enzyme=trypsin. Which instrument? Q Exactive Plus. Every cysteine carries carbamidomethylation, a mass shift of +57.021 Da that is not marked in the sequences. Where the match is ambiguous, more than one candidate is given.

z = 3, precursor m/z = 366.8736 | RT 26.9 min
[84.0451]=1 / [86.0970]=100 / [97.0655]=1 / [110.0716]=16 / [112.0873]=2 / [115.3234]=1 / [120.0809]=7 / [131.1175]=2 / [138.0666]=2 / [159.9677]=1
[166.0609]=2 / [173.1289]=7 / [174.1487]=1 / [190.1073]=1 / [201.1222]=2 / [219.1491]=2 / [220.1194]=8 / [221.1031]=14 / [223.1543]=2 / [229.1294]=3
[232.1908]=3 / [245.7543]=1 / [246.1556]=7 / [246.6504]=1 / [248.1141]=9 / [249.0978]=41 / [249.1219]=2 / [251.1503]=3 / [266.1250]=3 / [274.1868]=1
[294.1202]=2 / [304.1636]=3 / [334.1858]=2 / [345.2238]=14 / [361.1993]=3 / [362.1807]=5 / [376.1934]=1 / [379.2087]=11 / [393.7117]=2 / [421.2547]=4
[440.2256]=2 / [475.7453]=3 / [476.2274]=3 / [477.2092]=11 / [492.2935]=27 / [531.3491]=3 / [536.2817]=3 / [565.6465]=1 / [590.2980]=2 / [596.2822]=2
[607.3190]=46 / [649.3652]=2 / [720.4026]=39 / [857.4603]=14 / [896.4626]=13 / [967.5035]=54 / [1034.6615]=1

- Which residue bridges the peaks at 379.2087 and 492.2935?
  The peaks are 113.0848 apart, matching leucine or isoleucine (L/I) with residue mass 113.0841.

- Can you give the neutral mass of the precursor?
  Result 1097.599 Da; calc: (m/z − 1.00728) × 3.

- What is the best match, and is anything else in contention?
  #1 LQHIDFVRA, very high, 99%

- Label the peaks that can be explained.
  {"y2": 246.1556, "y3": 345.2238, "y6": 720.4026, "y7": 857.4603, "b3": 379.2087, "b3 2+": 190.1073, "b4": 492.2935, "b4 2+": 246.6504, "b5": 607.3190, "b5 2+": 304.1636, "y2-NH3": 229.1294, "y8-H2O": 967.5035, "b3-NH3": 362.1807, "b5-NH3": 590.2980, "precursor-NH3 3+": 361.1993, "internal HI-CO": 223.1543, "internal HI": 251.1503, "internal QH": 266.1250, "Imm-Q-NH3": 84.0451, "Imm-L/I": 86.0970, "Imm-H": 110.0716, "Imm-R-NH3": 112.0873, "Imm-F": 120.0809}

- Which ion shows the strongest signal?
  The signal at m/z 86.0970 corresponds to Imm-L/I, namely the immonium ion of leucine or isoleucine.